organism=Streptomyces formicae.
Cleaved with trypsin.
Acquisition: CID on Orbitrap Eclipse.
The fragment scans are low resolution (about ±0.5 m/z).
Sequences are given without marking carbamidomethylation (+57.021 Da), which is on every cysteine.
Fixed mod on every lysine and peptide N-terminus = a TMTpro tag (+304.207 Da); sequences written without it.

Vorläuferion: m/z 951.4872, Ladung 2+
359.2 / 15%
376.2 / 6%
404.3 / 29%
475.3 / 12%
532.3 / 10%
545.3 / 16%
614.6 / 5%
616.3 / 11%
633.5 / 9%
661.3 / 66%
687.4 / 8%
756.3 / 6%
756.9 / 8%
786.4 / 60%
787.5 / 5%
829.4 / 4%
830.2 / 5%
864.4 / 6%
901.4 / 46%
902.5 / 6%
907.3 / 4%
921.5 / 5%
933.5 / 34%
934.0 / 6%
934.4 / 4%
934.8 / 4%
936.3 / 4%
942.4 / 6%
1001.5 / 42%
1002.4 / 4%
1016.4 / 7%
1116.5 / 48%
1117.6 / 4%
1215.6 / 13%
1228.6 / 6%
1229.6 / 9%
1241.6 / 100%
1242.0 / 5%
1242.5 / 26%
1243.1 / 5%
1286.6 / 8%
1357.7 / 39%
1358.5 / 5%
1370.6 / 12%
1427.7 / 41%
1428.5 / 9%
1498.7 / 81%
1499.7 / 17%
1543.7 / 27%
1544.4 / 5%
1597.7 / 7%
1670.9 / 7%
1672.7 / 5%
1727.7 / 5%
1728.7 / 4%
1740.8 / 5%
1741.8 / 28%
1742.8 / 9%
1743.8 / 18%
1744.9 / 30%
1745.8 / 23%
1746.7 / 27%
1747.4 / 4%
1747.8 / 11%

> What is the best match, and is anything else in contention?
* VAGEPQDDVAAWPSR - 99%

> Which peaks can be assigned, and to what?
y3 at 359.2; y4 at 545.3; y5 at 616.3; y6 at 687.4; y7 at 786.4; y8 at 901.4; y9 at 1016.4; y11 at 1241.6; y12 at 1370.6; y13 at 1427.7; y14 at 1498.7; b1 at 404.3; b2 at 475.3; b3 at 532.3; b4 at 661.3; b7 at 1001.5; b8 at 1116.5; b9 at 1215.6; b10 at 1286.6; b11 at 1357.7; b12 at 1543.7; a1 at 376.2; a4 at 633.5; prec-18^2 at 942.4; y7 M+1 at 787.5; y8 M+1 at 902.5; b7 M+1 at 1002.4; b8 M+1 at 1117.6; y13 M+1 at 1428.5; y14 M+1 at 1499.7

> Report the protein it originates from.
DNA primase/polymerase bifunctional N-terminal domain-containing protein (KY5_2278c, A0A291Q703), residues 226 to 240.

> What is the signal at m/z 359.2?
What appears at m/z 359.2 is y3, namely the last 3 residues (PSR), charge 1+.